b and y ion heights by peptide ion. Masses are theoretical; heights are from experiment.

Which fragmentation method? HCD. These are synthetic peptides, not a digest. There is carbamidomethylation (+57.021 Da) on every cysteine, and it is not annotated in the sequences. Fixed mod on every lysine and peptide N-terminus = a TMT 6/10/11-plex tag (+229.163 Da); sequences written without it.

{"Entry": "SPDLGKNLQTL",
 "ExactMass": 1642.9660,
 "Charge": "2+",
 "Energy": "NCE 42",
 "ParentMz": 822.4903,
 "moz": [132.102, 233.150, 317.202, 414.255, 528.826, 529.282, 585.848, 642.390, 699.387, 706.419, 756.943, 945.593, 1002.615, 1056.645, 1115.699, 1170.688, 1230.725, 1327.778],
 "y": [5, 4, 100, 2, 13, 81, 37, 27, 10, 14, 2, 3, 10, 1, 8, 4, 2, 10],
 "ion": ["y1", "y2", "b1", "b2", "b6++", "b3", "b7++", "b8++", "b5", "b9++", "b10++", "y6", "y7", "b6", "y8", "b7", "y9", "y10"]}

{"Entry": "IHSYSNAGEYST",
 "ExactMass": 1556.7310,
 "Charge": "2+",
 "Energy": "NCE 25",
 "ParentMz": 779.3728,
 "moz": [207.098, 343.254, 370.161, 466.245, 480.313, 501.764, 530.275, 567.345, 594.796, 627.262, 676.328, 719.844, 730.409, 817.441, 931.484, 1002.521, 1059.542, 1188.585, 1351.648],
 "y": [4, 2, 4, 6, 5, 17, 20, 3, 100, 2, 41, 20, 6, 4, 7, 9, 5, 17, 3],
 "ion": ["y2", "b1", "y3", "b6++", "b2", "b7++", "b8++", "b3", "b9++", "y6", "b10++", "b11++", "b4", "b5", "b6", "b7", "b8", "b9", "b10"]}

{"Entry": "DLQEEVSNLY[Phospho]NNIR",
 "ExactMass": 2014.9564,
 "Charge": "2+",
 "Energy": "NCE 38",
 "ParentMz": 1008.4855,
 "moz": [175.119, 288.203, 345.197, 402.246, 458.281, 516.289, 586.340, 715.382, 759.319, 844.425, 872.403, 943.493, 986.445, 1030.525, 1073.478, 1144.568, 1172.546, 1257.652, 1301.589, 1430.631, 1500.682, 1671.774, 1728.768, 1841.852],
 "y": [44, 14, 100, 10, 38, 11, 40, 36, 8, 56, 8, 28, 7, 11, 21, 16, 11, 8, 6, 5, 2, 9, 1, 4],
 "ion": ["y1", "y2", "b1", "y3", "b2", "y4", "b3", "b4", "y5", "b5", "y6", "b6", "y7", "b7", "y8", "b8", "y9", "b9", "y10", "y11", "b10", "y13", "b12", "b13"]}

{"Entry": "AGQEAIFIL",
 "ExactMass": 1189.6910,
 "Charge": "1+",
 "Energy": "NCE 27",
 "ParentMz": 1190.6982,
 "moz": [301.207, 358.229, 486.287, 615.330, 686.367, 799.451, 946.520, 1059.604],
 "y": [6, 3, 10, 28, 54, 100, 84, 82],
 "ion": ["b1", "b2", "b3", "b4", "b5", "b6", "b7", "b8"]}

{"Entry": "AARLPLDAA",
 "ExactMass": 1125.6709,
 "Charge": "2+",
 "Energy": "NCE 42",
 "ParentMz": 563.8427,
 "moz": [161.092, 276.119, 301.207, 321.218, 369.745, 372.244, 426.287, 483.800, 486.256, 519.319, 599.340, 738.482, 755.441, 826.478, 966.593],
 "y": [8, 1, 8, 3, 6, 8, 7, 100, 10, 4, 2, 2, 2, 4, 2],
 "ion": ["y2", "y3", "b1", "b4++", "b5++", "b2", "b6++", "b7++", "y5", "b8++", "y6", "b5", "y7", "y8", "b7"]}